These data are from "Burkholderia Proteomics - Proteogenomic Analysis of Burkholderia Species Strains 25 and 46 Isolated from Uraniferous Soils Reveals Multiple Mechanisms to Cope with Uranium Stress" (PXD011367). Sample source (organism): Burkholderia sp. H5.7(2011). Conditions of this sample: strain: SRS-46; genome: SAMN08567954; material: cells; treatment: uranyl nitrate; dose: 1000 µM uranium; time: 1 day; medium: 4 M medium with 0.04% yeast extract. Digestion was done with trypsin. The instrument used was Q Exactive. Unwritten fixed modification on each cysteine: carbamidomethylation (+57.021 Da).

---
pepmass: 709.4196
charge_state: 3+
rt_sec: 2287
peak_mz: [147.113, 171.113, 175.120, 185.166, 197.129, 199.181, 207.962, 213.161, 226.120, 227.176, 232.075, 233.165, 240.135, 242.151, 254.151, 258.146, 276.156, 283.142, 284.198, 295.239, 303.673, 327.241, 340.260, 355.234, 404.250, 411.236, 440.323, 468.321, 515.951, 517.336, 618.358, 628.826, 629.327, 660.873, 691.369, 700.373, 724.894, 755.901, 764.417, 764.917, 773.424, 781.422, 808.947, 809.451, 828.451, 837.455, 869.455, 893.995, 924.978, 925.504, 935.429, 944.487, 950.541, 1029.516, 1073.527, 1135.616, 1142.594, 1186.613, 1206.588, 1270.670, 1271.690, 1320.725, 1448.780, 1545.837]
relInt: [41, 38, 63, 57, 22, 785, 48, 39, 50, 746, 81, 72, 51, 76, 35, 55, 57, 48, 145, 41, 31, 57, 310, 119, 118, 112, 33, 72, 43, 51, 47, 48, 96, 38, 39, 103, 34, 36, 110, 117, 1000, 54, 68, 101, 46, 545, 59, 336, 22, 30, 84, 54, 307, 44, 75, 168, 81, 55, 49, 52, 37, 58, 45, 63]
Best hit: LILLGAPGAGKGTQANFIKEK
Chance of being right: 0.99
Mods: none; Molecular formula: C97H164N26O27; Calculated mass: 2125.2259 Da; Mass error: +5.2 ppm; Bond coverage: 12 of 20; Neutral mass: 2125.237 Da; Residues whose order the peaks leave open: G8-A9, G10-K11, G12-F17
Peak annotations:
| m/z | ion |
|---|---|
| 147.113 | y(1) |
| 276.156 | y(2) |
| 404.250 | y(3) |
| 517.336 | y(4) |
| 1135.616 | y(10) |
| 1320.725 | y(12) |
| 660.873 | y(12)++ |
| 1448.780 | y(14) |
| 724.894 | y(14)++ |
| 1545.837 | y(15) |
| 773.424 | y(15)++ |
| 808.947 | y(16)++ |
| 837.455 | y(17)++ |
| 893.995 | y(18)++ |
| 950.541 | y(19)++ |
| 227.176 | b(2) |
| 340.260 | b(3) |
| 258.146 | y(2)-H2O |
| 764.417 | y(15)-H2O++ |
| 764.917 | y(15)-NH3++ |
| 828.451 | y(17)-H2O++ |
| 199.181 | a(2) |
| 171.113 | internal-LG |
| 226.120 | internal-GAP |
| 242.151 | internal-LGA |
| 283.142 | internal-GAPG |
| 284.198 | internal-LLG |
| 355.234 | internal-LLGA |
| 411.236 | internal-PGAGK |
| 809.451 | y(16)++ isotope |